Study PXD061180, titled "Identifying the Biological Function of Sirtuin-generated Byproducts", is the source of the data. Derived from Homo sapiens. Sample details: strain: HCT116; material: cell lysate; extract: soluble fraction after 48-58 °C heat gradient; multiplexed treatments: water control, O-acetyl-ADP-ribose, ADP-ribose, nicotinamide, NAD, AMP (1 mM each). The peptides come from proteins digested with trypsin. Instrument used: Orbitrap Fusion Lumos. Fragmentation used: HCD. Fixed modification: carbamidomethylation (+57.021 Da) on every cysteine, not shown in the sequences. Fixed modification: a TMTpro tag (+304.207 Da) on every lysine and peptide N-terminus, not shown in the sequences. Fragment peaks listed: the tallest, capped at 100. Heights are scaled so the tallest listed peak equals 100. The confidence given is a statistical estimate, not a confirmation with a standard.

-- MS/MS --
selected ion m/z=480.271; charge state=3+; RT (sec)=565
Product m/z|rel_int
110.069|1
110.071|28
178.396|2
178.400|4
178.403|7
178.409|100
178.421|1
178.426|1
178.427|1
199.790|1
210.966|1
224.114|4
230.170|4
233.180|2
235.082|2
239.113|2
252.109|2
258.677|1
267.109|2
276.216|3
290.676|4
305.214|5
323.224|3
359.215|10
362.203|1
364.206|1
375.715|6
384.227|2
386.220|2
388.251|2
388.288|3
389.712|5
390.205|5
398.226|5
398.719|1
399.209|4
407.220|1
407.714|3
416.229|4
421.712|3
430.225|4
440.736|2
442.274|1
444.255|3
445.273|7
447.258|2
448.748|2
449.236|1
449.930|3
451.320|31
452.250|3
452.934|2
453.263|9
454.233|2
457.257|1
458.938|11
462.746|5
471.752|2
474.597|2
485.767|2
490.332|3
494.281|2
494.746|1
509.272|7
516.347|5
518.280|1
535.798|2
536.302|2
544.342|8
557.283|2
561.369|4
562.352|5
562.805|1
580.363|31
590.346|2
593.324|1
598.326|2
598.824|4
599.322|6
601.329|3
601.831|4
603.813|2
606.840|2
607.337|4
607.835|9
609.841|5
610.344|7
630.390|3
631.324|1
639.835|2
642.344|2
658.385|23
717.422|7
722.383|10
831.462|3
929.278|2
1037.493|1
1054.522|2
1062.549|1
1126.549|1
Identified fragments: y1 +K at 451.320 | y2 +E at 580.363 | y3 +H at 717.422 | y3^2 at 359.215 | y4 +N at 831.462 | y6^2 +GV at 494.281 | b1 +M[Oxidation] at 452.250 | b2 +G at 509.272 | b4 +VN at 722.383 | b5^2 +H at 430.225 | b6^2 +E at 494.746 | y2-H2O at 562.352 | y5-NH3^2 at 457.257 | y6-NH3^2 at 485.767 | b2-CH4SO at 445.273 | b3-CH4SO at 544.342 | b4-CH4SO at 658.385 | b5-NH3^2 at 421.712 | precursor-CH4SO^3 at 458.938 | precursor-NH3^3 at 474.597 | immonium H at 110.071 | cleaved tag at 305.214
Likeliest peptide: M[Oxidation]GVNHEK
Reliability: very strong
Modifications: oxidation on M1
Formula: C49[13C]14H105N13[15N]4O18S
Share of listed intensity explained: 40%
Bonds covered: 6 of 6
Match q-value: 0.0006
Protein: Glyceraldehyde-3-phosphate dehydrogenase (GAPDH, P04406)
Residues: 133-139
Species: Homo sapiens